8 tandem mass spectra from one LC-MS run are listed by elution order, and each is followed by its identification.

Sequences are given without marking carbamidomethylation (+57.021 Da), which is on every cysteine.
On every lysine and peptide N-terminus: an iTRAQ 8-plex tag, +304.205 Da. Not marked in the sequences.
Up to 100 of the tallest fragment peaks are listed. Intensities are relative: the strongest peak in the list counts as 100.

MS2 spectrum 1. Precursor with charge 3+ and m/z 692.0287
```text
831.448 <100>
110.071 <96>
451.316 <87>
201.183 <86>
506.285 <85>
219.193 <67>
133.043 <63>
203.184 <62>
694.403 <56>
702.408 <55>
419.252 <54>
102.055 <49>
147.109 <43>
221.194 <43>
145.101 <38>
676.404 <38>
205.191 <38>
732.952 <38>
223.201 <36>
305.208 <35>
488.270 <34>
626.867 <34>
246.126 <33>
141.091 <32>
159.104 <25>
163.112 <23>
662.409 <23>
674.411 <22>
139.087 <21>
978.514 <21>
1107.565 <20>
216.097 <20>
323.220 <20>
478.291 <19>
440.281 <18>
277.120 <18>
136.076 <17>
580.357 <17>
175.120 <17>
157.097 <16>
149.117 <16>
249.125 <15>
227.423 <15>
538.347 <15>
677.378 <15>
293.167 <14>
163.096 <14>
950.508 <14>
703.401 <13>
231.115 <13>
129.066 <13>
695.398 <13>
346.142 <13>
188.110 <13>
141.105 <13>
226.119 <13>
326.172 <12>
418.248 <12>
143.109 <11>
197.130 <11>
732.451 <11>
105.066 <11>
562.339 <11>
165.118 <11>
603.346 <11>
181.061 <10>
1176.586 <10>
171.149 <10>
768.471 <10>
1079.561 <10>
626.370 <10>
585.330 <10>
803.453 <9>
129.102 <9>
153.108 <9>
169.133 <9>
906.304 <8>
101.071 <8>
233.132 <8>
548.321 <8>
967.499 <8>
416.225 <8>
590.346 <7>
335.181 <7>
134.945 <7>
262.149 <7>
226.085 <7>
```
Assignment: NSPVEFECINEK
Estimated probability: 99%
Interpreted peaks: {"831.45": "b5", "451.32": "y1", "506.29": "b2", "133.04": "Imm-C(cam)", "694.40": "y3", "702.41": "b4", "419.25": "b1", "102.06": "Imm-E", "488.27": "b2-18", "674.41": "a4", "978.51": "b6", "1107.57": "b7", "478.29": "a2", "580.36": "y2", "677.38": "y3-17", "326.17": "PVE internal", "603.35": "b3", "1079.56": "a7", "585.33": "b3-18", "803.45": "a5"}

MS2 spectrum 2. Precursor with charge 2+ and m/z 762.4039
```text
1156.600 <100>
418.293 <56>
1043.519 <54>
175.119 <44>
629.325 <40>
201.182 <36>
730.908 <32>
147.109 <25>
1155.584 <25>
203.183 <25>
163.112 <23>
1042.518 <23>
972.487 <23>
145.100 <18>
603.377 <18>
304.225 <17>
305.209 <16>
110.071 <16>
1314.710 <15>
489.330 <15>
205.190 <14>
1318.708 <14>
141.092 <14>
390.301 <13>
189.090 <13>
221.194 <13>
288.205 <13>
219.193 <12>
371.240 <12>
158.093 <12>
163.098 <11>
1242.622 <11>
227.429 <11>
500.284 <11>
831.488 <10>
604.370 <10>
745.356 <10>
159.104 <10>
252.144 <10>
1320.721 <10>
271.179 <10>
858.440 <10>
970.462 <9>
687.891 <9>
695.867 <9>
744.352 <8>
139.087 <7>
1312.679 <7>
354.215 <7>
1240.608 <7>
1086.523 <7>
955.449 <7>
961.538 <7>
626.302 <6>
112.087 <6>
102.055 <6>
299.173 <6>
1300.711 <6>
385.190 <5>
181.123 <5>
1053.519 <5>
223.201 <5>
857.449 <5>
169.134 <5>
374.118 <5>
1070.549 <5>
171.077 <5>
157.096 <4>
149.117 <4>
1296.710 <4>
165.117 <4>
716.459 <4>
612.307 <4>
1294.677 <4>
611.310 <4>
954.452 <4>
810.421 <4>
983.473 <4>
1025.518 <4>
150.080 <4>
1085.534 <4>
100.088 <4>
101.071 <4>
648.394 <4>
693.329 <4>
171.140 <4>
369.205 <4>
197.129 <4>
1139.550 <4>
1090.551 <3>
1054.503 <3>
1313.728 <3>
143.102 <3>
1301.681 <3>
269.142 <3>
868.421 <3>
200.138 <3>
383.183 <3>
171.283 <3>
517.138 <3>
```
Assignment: LANIDEEM[Oxidation]LR
Estimated probability: 99%
Interpreted peaks: {"418.29": "b1", "175.12": "y1", "629.33": "y5-64", "1042.52": "y9-64", "603.38": "b3", "489.33": "b2", "390.30": "a1", "288.21": "y2", "371.24": "y3-64", "158.09": "y1-17", "500.28": "y4-64", "831.49": "b5", "271.18": "y2-17", "744.35": "y6-64", "112.09": "Imm-R-17", "102.06": "Imm-E", "716.46": "b4", "693.33": "y5"}

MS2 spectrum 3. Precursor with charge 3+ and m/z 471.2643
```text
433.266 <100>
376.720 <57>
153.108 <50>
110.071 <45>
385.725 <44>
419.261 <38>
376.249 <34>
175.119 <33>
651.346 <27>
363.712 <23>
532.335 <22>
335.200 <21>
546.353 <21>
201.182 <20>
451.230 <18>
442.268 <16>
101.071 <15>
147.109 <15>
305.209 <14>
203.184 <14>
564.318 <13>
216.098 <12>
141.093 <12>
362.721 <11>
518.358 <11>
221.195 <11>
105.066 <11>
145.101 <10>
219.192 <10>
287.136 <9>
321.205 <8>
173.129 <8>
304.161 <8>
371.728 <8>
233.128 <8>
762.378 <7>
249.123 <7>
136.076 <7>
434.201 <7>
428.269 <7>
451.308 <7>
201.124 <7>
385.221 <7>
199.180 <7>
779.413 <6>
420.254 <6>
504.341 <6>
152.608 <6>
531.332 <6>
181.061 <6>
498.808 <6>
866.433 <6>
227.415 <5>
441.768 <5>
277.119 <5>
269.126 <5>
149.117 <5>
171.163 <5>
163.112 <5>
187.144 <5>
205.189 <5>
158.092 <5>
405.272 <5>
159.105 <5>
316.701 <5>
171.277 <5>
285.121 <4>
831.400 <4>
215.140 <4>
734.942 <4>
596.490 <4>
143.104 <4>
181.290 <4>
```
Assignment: AGLSQSLFER
Estimated probability: 99%
Interpreted peaks: {"433.27": "b2", "376.25": "b1", "175.12": "y1", "651.35": "y5", "546.35": "b3", "451.23": "y3", "101.07": "Imm-Q", "564.32": "y4", "518.36": "a3", "287.14": "y2-17", "304.16": "y2", "762.38": "y6-17", "434.20": "y3-17", "779.41": "y6", "866.43": "y7", "158.09": "y1-17", "405.27": "a2"}

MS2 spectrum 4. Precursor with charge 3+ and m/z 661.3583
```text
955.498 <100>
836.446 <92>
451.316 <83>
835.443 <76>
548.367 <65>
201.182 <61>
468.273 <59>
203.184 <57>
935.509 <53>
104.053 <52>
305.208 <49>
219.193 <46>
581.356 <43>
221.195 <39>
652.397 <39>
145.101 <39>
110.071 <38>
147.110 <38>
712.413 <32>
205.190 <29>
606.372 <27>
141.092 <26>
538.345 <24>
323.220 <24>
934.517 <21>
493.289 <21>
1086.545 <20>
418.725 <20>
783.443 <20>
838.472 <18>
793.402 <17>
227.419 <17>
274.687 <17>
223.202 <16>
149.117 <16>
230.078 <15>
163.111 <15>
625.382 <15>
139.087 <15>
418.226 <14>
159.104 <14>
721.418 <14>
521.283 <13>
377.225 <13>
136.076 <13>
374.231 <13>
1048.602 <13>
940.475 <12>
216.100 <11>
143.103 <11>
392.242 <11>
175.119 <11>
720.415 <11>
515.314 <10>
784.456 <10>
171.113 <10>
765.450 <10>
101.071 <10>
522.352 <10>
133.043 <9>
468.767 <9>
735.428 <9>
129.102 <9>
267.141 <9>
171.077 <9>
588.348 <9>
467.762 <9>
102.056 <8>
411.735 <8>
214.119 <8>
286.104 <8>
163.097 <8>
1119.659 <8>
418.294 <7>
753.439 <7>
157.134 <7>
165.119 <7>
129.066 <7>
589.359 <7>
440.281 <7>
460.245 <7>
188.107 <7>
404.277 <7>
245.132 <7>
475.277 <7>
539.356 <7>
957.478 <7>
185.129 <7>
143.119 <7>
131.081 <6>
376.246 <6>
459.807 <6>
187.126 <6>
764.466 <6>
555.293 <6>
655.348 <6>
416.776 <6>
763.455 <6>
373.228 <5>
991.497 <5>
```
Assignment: YLATSDMLASSSK
Estimated probability: 99%
Interpreted peaks: {"955.50": "b6", "451.32": "y1", "468.27": "b1", "104.05": "Imm-M", "305.21": "whole tag", "581.36": "b2", "652.40": "b3", "712.41": "y4", "538.35": "y2", "1086.55": "b7", "783.44": "y5", "625.38": "y3", "136.08": "Imm-Y", "765.45": "y5-18", "735.43": "b4-18", "753.44": "b4", "440.28": "a1", "655.35": "prec-18(3+)"}

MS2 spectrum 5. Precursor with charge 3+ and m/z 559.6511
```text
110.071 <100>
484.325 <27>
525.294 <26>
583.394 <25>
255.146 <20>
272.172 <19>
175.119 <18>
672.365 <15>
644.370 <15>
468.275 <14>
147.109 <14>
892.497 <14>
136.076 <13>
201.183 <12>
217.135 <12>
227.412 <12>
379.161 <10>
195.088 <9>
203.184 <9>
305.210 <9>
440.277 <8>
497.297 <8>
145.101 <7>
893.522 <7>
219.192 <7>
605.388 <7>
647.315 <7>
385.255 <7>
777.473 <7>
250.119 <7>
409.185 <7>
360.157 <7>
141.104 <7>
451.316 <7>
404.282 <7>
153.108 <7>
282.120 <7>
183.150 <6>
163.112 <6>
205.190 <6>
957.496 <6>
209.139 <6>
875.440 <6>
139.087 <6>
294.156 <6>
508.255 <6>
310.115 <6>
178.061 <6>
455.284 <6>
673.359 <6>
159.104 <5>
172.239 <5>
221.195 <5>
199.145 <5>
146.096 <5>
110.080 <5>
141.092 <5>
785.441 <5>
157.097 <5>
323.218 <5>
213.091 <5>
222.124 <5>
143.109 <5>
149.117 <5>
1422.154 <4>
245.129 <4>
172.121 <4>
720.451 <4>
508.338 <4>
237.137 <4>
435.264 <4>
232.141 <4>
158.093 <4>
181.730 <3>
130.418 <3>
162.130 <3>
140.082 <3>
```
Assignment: YGFIDGHVVIPR
Estimated probability: 99%
Interpreted peaks: {"110.07": "Imm-H", "484.33": "y4", "525.29": "b2", "583.39": "y5", "255.15": "y2-17", "272.17": "y2", "175.12": "y1", "672.37": "b3", "644.37": "a3", "468.28": "b1", "892.50": "y8", "136.08": "Imm-Y", "195.09": "GH internal", "305.21": "whole tag", "440.28": "a1", "497.30": "a2", "385.26": "y3", "777.47": "y7", "409.19": "DGHV internal", "957.50": "b6", "209.14": "HV-28 internal", "294.16": "GHV internal", "310.12": "DGH internal", "199.15": "VV internal", "720.45": "y6", "237.14": "HV internal", "158.09": "y1-17"}

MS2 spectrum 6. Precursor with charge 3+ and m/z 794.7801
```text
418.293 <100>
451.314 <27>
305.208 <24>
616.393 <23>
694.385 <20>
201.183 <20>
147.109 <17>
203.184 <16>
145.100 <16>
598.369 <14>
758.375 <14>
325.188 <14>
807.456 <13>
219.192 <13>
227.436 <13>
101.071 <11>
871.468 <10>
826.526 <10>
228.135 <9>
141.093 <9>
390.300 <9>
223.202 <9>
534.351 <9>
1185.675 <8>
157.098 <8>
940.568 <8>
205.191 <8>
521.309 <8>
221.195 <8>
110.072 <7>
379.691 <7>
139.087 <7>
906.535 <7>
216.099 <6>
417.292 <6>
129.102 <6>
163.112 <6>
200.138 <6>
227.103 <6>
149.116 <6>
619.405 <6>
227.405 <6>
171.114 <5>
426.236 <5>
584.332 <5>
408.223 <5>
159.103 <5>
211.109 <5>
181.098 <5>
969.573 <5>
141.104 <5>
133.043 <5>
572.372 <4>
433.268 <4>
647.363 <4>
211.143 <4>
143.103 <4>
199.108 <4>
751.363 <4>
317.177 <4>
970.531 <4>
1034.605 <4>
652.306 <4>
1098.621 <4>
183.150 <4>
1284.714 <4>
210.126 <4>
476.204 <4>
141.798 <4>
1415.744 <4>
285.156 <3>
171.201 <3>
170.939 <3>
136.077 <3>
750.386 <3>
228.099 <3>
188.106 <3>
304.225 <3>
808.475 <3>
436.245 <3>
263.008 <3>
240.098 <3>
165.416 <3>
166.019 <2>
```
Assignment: IPTPLNTSGVQVICM[Oxidation]K
Estimated probability: 99%
Interpreted peaks: {"418.29": "b1", "451.31": "y1", "305.21": "whole tag", "616.39": "b3", "758.38": "y3", "101.07": "Imm-Q", "871.47": "y4", "826.53": "b5", "390.30": "a1", "534.35": "y2-64", "1185.68": "b9", "940.57": "b6", "379.69": "y3(2+)", "906.54": "y5-64", "133.04": "Imm-C(cam)", "970.53": "y5", "1284.71": "b10", "285.16": "GVQ internal"}

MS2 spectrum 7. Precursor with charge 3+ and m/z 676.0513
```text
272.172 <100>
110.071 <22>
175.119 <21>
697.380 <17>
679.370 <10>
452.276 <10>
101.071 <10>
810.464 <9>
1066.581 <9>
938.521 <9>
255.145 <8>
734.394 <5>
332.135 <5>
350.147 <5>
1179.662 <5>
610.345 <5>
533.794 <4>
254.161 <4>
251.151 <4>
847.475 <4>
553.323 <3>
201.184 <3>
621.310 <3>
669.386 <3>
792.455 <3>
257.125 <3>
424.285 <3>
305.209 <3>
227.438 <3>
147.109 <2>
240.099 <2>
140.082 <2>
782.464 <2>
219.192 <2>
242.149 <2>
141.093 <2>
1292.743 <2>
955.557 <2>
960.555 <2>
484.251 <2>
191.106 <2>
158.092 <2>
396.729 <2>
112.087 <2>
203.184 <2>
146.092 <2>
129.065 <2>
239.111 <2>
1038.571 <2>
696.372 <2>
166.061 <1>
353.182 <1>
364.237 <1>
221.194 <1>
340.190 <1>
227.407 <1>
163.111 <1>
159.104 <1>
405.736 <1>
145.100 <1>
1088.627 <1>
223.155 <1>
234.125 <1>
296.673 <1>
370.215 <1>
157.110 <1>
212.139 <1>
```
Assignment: FTGSIQQLIIHPDPR
Estimated probability: 99%
Interpreted peaks: {"272.17": "y2", "110.07": "Imm-H", "175.12": "y1", "697.38": "b4", "679.37": "b4-18", "452.28": "b1", "101.07": "Imm-Q", "810.46": "b5", "1066.58": "b7", "938.52": "b6", "255.15": "y2-17", "734.39": "y6", "350.15": "HPD internal", "1179.66": "b8", "610.35": "b3", "254.16": "y2-18", "251.15": "IH internal", "847.48": "y7", "553.32": "b2", "621.31": "y5", "669.39": "a4", "792.46": "b5-18", "257.13": "QQ internal", "424.29": "a1", "782.46": "a5", "242.15": "IQ internal", "1292.74": "b9", "960.56": "y8", "484.25": "y4", "158.09": "y1-17", "112.09": "Imm-R-17", "1088.63": "y9", "223.16": "IH-28 internal", "157.11": "y1-18"}

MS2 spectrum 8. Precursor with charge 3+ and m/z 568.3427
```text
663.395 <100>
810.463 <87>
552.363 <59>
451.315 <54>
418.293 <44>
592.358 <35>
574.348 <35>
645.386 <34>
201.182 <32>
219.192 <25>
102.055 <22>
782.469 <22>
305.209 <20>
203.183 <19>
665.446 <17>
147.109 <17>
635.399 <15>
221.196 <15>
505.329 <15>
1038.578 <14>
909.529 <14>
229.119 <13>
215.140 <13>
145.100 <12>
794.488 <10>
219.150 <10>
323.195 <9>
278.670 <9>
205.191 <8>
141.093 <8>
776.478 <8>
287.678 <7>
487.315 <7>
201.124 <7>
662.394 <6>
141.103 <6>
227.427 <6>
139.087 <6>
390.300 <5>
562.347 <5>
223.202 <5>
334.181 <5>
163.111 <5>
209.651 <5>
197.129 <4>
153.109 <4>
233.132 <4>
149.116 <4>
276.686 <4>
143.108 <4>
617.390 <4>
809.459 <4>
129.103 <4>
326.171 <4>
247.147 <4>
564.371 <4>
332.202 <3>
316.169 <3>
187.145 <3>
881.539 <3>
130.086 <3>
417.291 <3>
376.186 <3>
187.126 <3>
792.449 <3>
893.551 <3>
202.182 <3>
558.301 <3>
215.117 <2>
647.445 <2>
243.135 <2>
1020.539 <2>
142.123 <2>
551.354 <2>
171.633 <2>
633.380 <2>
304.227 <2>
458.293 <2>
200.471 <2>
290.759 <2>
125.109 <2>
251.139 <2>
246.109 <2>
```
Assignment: LSSAFVELTK
Estimated probability: 99%
Interpreted peaks: {"663.40": "b4", "810.46": "b5", "552.36": "y2", "451.32": "y1", "418.29": "b1", "592.36": "b3", "574.35": "b3-18", "645.39": "b4-18", "102.06": "Imm-E", "782.47": "a5", "305.21": "whole tag", "665.45": "y3", "635.40": "a4", "505.33": "b2", "1038.58": "b7", "909.53": "b6", "229.12": "VE internal", "794.49": "y4", "776.48": "y4-18", "487.32": "b2-18", "201.12": "VE-28 internal", "390.30": "a1", "276.69": "y2(2+)", "881.54": "a6", "376.19": "FVE internal", "792.45": "b5-18", "893.55": "y5", "246.11": "SSA internal"}

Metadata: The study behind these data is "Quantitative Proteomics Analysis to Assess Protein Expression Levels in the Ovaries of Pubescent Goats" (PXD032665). Sample organism: Capra hircus. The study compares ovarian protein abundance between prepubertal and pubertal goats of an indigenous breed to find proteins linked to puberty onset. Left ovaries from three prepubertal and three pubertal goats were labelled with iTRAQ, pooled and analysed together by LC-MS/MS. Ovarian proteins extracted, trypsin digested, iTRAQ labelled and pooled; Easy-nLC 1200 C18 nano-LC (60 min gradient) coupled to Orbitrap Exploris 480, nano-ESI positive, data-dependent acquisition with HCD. Experimental condition: strain: Anhui white goat; material: ovary; itraq mix: prepubertal and pubertal ovaries. Enzymatic digestion was performed using trypsin.